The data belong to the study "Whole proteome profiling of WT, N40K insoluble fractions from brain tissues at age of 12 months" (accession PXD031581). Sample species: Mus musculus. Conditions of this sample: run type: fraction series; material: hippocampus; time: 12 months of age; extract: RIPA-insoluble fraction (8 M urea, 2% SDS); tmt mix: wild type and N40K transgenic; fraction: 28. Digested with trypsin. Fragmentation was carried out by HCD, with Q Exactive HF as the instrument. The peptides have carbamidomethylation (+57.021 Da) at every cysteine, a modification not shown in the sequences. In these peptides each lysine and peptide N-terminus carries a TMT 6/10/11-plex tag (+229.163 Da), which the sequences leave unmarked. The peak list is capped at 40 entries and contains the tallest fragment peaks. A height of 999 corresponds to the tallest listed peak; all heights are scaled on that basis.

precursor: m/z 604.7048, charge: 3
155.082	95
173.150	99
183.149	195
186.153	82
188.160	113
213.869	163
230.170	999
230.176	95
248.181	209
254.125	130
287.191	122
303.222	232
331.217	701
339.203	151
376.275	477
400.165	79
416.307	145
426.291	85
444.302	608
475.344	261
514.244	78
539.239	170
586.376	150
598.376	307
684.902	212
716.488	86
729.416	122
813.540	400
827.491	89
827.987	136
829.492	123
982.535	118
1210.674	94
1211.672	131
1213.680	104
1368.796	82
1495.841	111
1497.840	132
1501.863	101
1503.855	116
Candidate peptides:
1) TLPGMNRPIQVK, 0.99
Chemical formula: C75[13C]8H144N20[15N]2O20S; Matched intensity: 67%; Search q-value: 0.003; Neutral mass: 1811.093 Da; Order taken from the database: P3-G4, N6-R7, I9-Q10
Peak labels: 155.082: PG internal, 230.170: tag ion, 303.222: a(1), 331.217: b(1), 339.203: PIQ internal, 376.275: y(1), 400.165: PGMN internal, 416.307: a(2), 426.291: b(2)-H2O, 444.302: b(2), 475.344: y(2), 586.376: y(3)-NH3, 598.376: b(4), 684.902: y(10)++, 716.488: y(4), 729.416: b(5), 813.540: y(5), 982.535: b(7)-NH3, 1368.796: y(10)